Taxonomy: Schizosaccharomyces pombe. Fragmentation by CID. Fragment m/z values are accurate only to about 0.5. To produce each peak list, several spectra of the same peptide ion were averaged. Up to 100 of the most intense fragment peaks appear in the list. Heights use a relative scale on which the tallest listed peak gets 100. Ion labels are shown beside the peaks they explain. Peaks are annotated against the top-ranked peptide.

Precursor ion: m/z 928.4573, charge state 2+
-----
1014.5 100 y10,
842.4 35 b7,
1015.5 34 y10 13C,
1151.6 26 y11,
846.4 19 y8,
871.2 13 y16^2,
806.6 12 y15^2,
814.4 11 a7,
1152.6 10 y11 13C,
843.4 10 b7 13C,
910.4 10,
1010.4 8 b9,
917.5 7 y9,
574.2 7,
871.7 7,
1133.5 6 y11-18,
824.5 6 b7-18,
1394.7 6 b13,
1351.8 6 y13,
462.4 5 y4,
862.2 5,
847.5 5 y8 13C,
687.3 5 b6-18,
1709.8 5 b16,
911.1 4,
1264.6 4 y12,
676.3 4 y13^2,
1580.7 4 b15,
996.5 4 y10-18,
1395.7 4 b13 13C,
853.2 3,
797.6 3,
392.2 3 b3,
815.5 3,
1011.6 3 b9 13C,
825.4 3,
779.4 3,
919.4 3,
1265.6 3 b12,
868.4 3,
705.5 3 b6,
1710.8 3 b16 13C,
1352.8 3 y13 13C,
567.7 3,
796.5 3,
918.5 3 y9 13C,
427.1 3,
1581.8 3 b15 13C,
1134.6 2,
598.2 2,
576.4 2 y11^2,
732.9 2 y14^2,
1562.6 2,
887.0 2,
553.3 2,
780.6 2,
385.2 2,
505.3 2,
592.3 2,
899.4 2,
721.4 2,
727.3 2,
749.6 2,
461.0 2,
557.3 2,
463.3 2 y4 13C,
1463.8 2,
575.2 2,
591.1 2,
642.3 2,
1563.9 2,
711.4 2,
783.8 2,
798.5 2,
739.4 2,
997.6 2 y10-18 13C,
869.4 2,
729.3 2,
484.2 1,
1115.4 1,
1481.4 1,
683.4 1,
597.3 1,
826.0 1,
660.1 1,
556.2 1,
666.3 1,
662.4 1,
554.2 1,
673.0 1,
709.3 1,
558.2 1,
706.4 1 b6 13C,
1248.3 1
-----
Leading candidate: DEFLSLHPAPSAESVEK (confidence 99%)
Modifications: none; Elemental formula: C82H126N20O29; Theoretical neutral mass: 1854.9000 Da; Intensity explained: 74%; From protein: Fatty acid synthase subunit beta (fas1, Q9UUG0); Location: 40-56; Order not fixed by the main ion series: P10-A12, S14-V15